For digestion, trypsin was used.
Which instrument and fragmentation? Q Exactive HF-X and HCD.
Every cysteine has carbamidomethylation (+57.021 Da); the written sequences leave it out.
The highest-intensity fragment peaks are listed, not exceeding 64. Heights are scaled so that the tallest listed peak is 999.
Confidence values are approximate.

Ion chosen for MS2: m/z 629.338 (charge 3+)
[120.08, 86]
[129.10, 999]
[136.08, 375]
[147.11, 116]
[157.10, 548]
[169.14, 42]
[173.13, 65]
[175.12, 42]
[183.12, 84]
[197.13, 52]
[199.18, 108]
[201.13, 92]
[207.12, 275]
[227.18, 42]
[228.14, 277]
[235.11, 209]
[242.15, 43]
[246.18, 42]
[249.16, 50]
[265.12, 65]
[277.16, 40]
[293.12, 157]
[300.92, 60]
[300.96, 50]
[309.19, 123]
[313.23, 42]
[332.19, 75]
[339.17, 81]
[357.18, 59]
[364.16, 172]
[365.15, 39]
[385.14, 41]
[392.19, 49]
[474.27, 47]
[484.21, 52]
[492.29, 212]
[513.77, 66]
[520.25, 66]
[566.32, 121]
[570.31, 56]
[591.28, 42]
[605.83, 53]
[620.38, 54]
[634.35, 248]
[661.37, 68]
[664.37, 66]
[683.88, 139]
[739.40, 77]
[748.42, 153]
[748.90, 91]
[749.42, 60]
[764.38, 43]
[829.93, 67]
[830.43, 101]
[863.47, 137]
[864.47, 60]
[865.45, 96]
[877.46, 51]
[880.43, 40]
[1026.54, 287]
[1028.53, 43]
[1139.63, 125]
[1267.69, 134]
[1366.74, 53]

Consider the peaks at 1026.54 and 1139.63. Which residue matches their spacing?
A gap of 113.09 fits leucine or isoleucine (L/I), residue mass 113.08.

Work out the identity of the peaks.
147.11 (y1 +K); 492.29 (y4 +PTF); 620.38 (y5 +K); 863.47 (y7 +DQ); 1026.54 (y8 +Y); 513.77 (y8++); 1139.63 (y9 +I); 570.31 (y9++); 605.83 (y10++ +A); 1267.69 (y11 +G); 634.35 (y11++); 1366.74 (y12 +V); 683.88 (y12++); 829.93 (y14++ +YE); 865.45 (y15++ +A); 157.10 (b2 +GV); 228.14 (b3 +A); 520.25 (b5 +YE); 277.16 (y2-NH3); 474.27 (y4-H2O); 739.40 (y13-H2O++); 129.10 (a2); 207.12 (internal AY-CO); 235.11 (internal AY); 242.15 (internal GAI); 265.12 (internal YE-CO); 293.12 (internal YE); 357.18 (internal EVGA); 364.16 (internal AYE); 392.19 (internal YEV); 120.08 (imm. F); 136.08 (imm. Y); 830.43 (y14++ iso1)

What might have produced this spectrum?
GVAYEVGAIYDQKPTFK (firm, 99%)